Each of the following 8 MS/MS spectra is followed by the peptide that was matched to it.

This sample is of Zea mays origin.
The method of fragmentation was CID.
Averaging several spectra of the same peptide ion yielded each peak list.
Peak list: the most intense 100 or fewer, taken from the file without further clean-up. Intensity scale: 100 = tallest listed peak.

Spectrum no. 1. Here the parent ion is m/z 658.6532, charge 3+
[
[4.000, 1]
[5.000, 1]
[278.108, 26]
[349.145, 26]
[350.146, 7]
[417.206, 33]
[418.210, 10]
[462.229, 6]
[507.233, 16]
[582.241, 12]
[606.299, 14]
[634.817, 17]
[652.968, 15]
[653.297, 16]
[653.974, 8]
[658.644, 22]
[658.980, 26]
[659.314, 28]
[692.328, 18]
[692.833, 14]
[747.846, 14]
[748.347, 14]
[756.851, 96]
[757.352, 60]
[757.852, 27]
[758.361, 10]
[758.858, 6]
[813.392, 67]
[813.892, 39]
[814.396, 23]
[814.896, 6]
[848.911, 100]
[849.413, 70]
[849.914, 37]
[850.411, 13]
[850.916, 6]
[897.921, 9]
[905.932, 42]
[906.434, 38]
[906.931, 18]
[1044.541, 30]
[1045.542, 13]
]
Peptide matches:
  YNAIEDSHPDLIVGSTDK	99%
Bond coverage: 9 of 17
Ion assignments: 848.911 is y16++ | 756.851 is y14++ | 849.413 is y16++ 13C | 813.392 is y15++ | 757.352 is y14++ 13C | 905.932 is y17++ | 813.892 is y15++ 13C | 906.434 is y17++ 13C | 849.914 is y16++ 13C2 | 1044.541 is y10 | 659.314 is precursor+++ 13C2 | 757.852 is y14++ 13C2 | 349.145 is b3 | 658.980 is precursor+++ 13C | 278.108 is b2 | 814.396 is y15++ 13C2 | 658.644 is precursor+++ | 692.328 is y13++ | 906.931 is y17++ 13C2 | 634.817 is y12++ | 653.297 is precursor-NH3+++ 13C | 507.233 is y5 | 652.968 is precursor-NH3+++ | 606.299 is y6 | 748.347 is y14-H2O++ 13C | 692.833 is y13++ 13C | 747.846 is y14-H2O++ | 850.411 is y16++ 13C3 | 1045.542 is y10 13C | 758.361 is y14++ 13C3 | 350.146 is internal HPD | 814.896 is y15++ 13C3 | 462.229 is b4

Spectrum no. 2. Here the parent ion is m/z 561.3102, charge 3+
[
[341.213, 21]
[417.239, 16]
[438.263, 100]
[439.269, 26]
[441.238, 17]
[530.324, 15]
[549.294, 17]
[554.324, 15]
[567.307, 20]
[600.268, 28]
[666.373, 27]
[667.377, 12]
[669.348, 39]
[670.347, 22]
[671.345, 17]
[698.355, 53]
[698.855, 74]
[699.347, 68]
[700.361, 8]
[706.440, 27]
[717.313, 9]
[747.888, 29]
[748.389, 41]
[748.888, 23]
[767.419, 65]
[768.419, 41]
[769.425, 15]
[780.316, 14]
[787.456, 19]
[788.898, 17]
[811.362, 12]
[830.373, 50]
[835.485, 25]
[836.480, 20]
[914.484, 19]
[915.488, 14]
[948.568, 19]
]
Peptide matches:
  VAQAALDVFTVEPPPK	99%
Bond coverage: 9 of 15
Ion assignments: 438.263 is y4 | 767.419 is y7 | 768.419 is y7 13C | 748.389 is y14-NH3++ 13C | 669.348 is b7 | 747.888 is y14-NH3++ | 666.373 is y6 | 439.269 is y4 13C | 748.888 is y14-NH3++ 13C2 | 670.347 is b7 13C | 341.213 is y3 | 567.307 is y5 | 914.484 is y8 | 441.238 is b5 | 549.294 is y5-H2O | 671.345 is b7 13C2 | 769.425 is y7 13C2 | 554.324 is b6 | 915.488 is y8 13C | 667.377 is y6 13C

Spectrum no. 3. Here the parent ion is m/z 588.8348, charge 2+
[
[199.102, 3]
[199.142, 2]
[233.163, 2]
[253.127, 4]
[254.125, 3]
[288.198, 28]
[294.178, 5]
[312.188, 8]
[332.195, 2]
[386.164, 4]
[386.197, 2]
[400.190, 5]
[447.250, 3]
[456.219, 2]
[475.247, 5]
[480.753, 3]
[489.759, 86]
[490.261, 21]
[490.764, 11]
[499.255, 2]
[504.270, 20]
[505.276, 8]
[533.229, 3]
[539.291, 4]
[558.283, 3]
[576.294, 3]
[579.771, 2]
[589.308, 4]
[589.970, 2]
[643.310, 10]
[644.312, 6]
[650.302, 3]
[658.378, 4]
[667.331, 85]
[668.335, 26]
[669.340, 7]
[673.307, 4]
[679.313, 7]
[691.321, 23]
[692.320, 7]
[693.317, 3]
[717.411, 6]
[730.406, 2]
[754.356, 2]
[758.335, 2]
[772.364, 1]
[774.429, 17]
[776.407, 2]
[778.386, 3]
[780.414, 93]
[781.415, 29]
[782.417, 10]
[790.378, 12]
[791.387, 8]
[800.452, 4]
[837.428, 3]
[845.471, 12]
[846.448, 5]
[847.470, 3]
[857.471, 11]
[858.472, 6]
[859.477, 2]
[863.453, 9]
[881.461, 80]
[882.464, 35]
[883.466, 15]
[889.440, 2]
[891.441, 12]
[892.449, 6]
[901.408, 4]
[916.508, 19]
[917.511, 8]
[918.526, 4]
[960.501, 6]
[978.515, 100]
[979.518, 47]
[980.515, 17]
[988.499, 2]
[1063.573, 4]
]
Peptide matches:
  VVPTIYTDIR	99%
Bond coverage: 8 of 9
Ion assignments: 978.515 is y8 | 780.414 is y6 | 489.759 is y8++ | 667.331 is y5 | 881.461 is y7 | 979.518 is y8 13C | 882.464 is y7 13C | 781.415 is y6 13C | 288.198 is y2 | 668.335 is y5 13C | 691.321 is internal PTIYTD | 490.261 is y8++ 13C | 504.270 is y4 | 774.429 is b7 | 980.515 is y8 13C2 | 883.466 is y7 13C2 | 490.764 is y8++ 13C2 | 782.417 is y6 13C2 | 863.453 is y7-H2O | 312.188 is internal PTI | 505.276 is y4 13C | 669.340 is y5 13C2 | 692.320 is internal PTIYTD 13C | 960.501 is y8-H2O | 475.247 is internal PTIY | 294.178 is internal PTI-H2O | 539.291 is y9++ | 693.317 is internal PTIYTD 13C2 | 650.302 is y5-NH3 | 576.294 is internal PTIYT | 480.753 is y8-H2O++ | 199.102 is internal PT | 386.197 is y3-NH3 | 199.142 is b2

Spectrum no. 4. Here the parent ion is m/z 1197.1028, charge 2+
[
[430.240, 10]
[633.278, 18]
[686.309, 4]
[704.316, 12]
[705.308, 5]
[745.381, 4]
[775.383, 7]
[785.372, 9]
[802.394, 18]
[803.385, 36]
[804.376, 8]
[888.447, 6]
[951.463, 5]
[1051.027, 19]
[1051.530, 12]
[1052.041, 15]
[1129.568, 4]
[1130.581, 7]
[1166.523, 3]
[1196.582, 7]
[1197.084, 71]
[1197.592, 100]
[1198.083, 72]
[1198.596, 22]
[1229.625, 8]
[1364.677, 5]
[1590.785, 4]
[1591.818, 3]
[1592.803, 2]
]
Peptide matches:
  YEPTAAAVFSQVVDLGSEVASPR	90%
Bond coverage: 8 of 22
Ion assignments: 1197.592 is precursor++ 13C | 1198.083 is precursor++ 13C2 | 1197.084 is precursor++ | 803.385 is b8 | 1198.596 is precursor++ 13C3 | 1051.027 is y21++ | 802.394 is y8 | 633.278 is b6 | 1052.041 is y21++ 13C2 | 704.316 is b7 | 1051.530 is y21++ 13C | 430.240 is y4 | 785.372 is b8-H2O | 804.376 is b8 13C | 775.383 is a8 | 705.308 is b7 13C | 686.309 is b7-H2O | 1129.568 is y11 | 745.381 is y7 | 1590.785 is y15

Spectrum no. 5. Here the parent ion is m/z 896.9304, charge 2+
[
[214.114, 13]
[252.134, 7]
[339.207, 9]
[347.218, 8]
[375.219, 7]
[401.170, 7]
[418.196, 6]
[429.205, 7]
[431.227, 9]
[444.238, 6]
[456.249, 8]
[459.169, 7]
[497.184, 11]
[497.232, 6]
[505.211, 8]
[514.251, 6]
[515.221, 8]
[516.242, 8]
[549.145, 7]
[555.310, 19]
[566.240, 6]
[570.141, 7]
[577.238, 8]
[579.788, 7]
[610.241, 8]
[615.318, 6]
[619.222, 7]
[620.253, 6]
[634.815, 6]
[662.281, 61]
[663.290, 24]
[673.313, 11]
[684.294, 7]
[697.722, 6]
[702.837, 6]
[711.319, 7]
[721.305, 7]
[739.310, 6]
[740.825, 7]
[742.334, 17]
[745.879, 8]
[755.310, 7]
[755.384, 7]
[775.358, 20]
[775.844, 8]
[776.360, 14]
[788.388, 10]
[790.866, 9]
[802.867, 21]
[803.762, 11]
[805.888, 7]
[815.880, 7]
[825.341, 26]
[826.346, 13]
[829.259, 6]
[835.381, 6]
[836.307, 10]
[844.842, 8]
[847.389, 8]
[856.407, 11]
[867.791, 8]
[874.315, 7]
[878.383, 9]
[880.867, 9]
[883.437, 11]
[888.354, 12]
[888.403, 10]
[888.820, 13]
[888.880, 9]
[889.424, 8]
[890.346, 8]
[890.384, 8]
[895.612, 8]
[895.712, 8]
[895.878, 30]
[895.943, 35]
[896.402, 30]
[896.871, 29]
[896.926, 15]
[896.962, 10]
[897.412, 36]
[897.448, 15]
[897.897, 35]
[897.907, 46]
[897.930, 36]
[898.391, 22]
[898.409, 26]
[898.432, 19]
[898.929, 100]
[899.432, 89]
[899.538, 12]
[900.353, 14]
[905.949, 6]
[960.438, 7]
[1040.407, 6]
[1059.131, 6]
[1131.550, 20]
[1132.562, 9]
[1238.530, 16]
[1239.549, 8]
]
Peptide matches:
  VNVIEGQDIYPM[+15.9949]ENR	99%
Bond coverage: 8 of 14
Ion assignments: 662.281 is y5 | 825.341 is y6 | 663.290 is y5 13C | 1131.550 is b10 | 555.310 is b5 | 1238.530 is y10 | 896.926 is precursor++ | 214.114 is b2 | 826.346 is y6 13C | 888.403 is precursor-NH3++ | 1132.562 is b10 13C | 1239.549 is y10 13C | 847.389 is y14++ | 401.170 is y3-NH3 | 740.825 is y12++ | 684.294 is y11++ | 418.196 is y3

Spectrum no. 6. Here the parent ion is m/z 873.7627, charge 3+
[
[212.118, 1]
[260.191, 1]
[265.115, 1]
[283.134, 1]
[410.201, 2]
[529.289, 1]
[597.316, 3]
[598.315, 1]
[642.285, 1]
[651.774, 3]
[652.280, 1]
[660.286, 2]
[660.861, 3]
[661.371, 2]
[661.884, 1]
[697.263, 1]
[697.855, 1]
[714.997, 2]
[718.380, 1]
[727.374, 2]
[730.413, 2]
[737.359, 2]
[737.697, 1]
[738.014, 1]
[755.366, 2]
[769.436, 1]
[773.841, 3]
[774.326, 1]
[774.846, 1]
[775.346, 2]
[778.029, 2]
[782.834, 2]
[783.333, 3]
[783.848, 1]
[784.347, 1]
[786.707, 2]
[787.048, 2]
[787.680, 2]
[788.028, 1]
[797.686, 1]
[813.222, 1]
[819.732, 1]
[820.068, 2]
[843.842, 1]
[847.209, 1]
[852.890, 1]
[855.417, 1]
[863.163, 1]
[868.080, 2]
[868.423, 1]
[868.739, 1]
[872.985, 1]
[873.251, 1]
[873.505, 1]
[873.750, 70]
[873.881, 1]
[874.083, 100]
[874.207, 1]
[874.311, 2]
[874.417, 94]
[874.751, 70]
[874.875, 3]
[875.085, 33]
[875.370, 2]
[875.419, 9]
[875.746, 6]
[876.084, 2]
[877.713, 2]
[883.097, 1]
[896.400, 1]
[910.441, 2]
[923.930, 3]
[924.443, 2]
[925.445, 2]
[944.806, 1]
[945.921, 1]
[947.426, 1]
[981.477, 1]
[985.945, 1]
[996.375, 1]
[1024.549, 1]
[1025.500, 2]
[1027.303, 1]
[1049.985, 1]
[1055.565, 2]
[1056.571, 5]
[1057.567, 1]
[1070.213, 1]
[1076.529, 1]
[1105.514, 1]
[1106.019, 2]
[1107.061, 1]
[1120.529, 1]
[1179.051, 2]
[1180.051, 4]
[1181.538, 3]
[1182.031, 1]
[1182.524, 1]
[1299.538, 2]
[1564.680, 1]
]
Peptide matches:
  YVFYSIHNC[+57.0215]DKHPEVPLMEIK	99%
Bond coverage: 10 of 20
Ion assignments: 874.083 is precursor+++ 13C | 874.417 is precursor+++ 13C2 | 874.751 is precursor+++ 13C3 | 873.750 is precursor+++ | 923.930 is y15++ | 783.333 is b12++ 13C | 773.841 is b12-H2O++ | 660.861 is y11++ | 924.443 is y15++ 13C | 1055.565 is y9 | 782.834 is b12++ | 1299.538 is b10 | 410.201 is b3 | 1179.051 is y19++ | 868.080 is precursor-NH3+++ | 661.371 is y11++ 13C | 660.286 is b5 | 1106.019 is y18++ 13C | 730.413 is y6 | 737.359 is y18+++ | 755.366 is b6-H2O | 910.441 is b7 | 774.326 is b12-NH3++ | 718.380 is y12++ | 783.848 is b12++ 13C2 | 1105.514 is y18++ | 260.191 is y2 | 868.423 is precursor-NH3+++ 13C | 642.285 is b5-H2O | 737.697 is y18+++ 13C | 855.417 is y14++ | 784.347 is b12++ 13C3 | 1564.680 is b12

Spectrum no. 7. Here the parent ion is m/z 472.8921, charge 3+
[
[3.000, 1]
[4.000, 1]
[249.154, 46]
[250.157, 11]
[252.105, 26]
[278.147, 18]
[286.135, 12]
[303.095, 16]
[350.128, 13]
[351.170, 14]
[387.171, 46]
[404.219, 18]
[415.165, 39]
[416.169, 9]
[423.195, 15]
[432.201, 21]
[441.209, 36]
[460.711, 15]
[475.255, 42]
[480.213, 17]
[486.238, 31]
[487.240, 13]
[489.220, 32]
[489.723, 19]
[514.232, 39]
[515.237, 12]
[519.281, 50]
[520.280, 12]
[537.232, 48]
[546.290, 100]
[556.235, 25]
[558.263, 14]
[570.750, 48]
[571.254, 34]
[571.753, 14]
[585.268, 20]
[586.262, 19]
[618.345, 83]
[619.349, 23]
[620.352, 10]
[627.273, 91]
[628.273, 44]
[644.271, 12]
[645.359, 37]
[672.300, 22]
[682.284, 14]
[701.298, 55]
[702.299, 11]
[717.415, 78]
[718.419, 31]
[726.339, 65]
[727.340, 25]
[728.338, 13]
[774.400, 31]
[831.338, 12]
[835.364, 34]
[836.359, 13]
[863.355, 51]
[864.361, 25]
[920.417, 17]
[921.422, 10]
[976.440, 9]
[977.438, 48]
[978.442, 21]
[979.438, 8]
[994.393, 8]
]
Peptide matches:
  YIYGGHVADYMK	99%
Bond coverage: 9 of 11
Ion assignments: 627.273 is y5 | 726.339 is y6 | 977.438 is y9 | 570.750 is y10++ | 249.154 is a2 | 628.273 is y5 13C | 415.165 is internal YGGH | 441.209 is y3 | 571.254 is y10++ 13C | 489.220 is y9++ | 252.105 is internal GGH | 727.340 is y6 13C | 556.235 is y4 | 978.442 is y9 13C | 432.201 is y7++ | 489.723 is y9++ 13C | 278.147 is y2 | 480.213 is y9-H2O++ | 920.417 is y8 | 460.711 is y8++ | 423.195 is y7-H2O++ | 571.753 is y10++ 13C2 | 351.170 is internal GGHV | 728.338 is y6 13C2 | 350.128 is internal ADY | 286.135 is internal VAD | 250.157 is a2 13C | 921.422 is y8 13C | 976.440 is b9 | 416.169 is internal YGGH 13C | 979.438 is y9 13C2

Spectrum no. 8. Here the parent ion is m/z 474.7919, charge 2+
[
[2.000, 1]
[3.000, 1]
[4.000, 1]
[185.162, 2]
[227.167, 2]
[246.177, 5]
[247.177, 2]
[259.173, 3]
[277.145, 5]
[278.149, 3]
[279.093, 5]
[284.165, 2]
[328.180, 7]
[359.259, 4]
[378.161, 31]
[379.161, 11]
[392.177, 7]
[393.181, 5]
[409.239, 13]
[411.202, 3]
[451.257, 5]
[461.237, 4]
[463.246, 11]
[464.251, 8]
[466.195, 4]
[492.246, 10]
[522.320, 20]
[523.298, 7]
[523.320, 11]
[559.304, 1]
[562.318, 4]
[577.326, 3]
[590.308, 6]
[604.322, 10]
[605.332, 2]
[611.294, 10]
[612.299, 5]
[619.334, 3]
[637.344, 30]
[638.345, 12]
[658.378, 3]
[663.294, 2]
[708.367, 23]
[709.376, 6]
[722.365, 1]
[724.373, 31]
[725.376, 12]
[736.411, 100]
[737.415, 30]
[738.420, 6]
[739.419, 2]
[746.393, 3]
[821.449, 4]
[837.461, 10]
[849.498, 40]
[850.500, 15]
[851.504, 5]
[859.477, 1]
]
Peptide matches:
  VLVDYLVK	99%
Bond coverage: 6 of 7
Ion assignments: 736.411 is y6 | 849.498 is y7 | 378.161 is internal VDY | 637.344 is y5 | 737.415 is y6 13C | 522.320 is y4 | 850.500 is y7 13C | 409.239 is b4-H2O | 638.345 is y5 13C | 523.320 is y4 13C | 379.161 is internal VDY 13C | 392.177 is internal DYL | 328.180 is internal LVD | 738.420 is y6 13C2 | 590.308 is b5 | 246.177 is y2 | 277.145 is internal YL | 851.504 is y7 13C2 | 279.093 is internal DY | 359.259 is y3 | 562.318 is a5 | 619.334 is y5-H2O | 739.419 is y6 13C3 | 247.177 is y2 13C | 185.162 is a2